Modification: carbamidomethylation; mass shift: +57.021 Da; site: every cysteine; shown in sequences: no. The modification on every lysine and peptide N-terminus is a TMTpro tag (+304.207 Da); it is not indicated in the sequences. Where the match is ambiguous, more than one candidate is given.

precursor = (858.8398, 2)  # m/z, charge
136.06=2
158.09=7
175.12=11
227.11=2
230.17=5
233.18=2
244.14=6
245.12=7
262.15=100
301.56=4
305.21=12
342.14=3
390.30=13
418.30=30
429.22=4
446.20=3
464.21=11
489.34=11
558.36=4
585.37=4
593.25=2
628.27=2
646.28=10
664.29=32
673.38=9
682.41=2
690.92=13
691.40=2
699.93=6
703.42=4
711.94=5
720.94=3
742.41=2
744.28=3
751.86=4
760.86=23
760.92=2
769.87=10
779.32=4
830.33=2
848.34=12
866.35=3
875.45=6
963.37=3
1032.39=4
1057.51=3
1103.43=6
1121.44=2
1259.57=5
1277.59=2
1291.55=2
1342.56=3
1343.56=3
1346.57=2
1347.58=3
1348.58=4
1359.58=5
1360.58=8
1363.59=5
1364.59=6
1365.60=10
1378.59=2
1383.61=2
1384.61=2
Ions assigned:
- y1 +R, 175.12
- y2 +S, 262.15
- y4 +SD, 464.21
- y5 +E, 593.25
- y6 +A, 664.29
- y7 +D, 779.32
- b1 +L, 418.30
- b2 +A, 489.34
- y1-NH3, 158.09
- y2-H2O, 244.14
- y2-NH3, 245.12
- y4-H2O, 446.20
- y6-H2O, 646.28
- y8-H3PO4, 848.34
- y9-H3PO4, 963.37
- b3-H3PO4, 558.36
- b4-H3PO4, 673.38
- a1, 390.30
- tag ion, 305.21
Potential peptides:
* LAS[+79.9663]DS[+79.9663]DAESDSR: 0.99
Chemical formula: C55[13C]7H104N16[15N]2O34P2
Monoisotopic mass: 1715.6613 Da
Mass error: +2.2 ppm
Explained intensity: 60%
Bond coverage: 8 of 11
Protein match: MAP kinase-activating death domain protein (Madd, Q80U28)
Protein's organism: Mus musculus
Observed mass: 1715.665 Da
Order not fixed by the main ion series: S3-S5, S9-D10

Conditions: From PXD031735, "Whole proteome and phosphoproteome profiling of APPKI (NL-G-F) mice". The sample was sourced from Mus musculus. Recorded for this sample: material: brain. Digestion: trypsin. Acquisition: HCD on Q Exactive HF.